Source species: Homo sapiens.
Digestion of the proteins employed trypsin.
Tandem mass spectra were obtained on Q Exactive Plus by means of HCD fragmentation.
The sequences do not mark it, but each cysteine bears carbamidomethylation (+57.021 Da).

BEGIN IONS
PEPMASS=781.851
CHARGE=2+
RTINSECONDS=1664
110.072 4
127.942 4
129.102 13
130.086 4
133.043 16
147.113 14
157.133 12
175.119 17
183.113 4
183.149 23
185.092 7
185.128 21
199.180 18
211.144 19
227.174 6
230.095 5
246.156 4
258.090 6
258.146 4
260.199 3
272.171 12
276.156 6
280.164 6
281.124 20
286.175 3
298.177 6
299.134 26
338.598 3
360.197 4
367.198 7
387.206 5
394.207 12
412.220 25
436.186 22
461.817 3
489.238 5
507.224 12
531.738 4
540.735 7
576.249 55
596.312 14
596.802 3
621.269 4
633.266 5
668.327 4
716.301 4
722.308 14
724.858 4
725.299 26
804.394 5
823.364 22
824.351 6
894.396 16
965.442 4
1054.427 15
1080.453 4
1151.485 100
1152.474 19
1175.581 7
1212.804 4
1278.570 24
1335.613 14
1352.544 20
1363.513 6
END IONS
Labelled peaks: 147.113 y1+ | 276.156 y2+ | 436.186 y3+ | 507.224 y4+ | 621.269 y5+ | 722.308 y6+ | 823.364 y7+ | 894.396 y8+ | 1054.427 y9+ | 1151.485 y10+ | 576.249 y10++ | 633.266 y11++ | 1352.544 y12+ | 725.299 y13++ | 211.144 b2+ | 298.177 b3+ | 412.220 b4+ | 129.102 y1-H2O+ | 130.086 y1-NH3+ | 258.146 y2-H2O+ | 716.301 y13-H2O++ | 280.164 b3-H2O+ | 394.207 b4-H2O+ | 824.351 b8-NH3+ | 183.149 a2+ | 185.092 int(PS) | 230.095 int(PC-CO) | 258.090 int(PC) | 281.124 int(PSN-H2O) | 299.134 int(PSN) | 133.043 imm C(cam)
Assignment: LPSNPCATTNACEK 99%
Calculated monoisotopic mass: 1561.6865 Da
Explained intensity: 67%
Bond coverage: 13 of 13
Protein match: Keratin, type I cuticular Ha3-II (KRT33B, Q14525)
Species: Homo sapiens
Neutral mass: 1561.687 Da
Residues the ladder does not order: none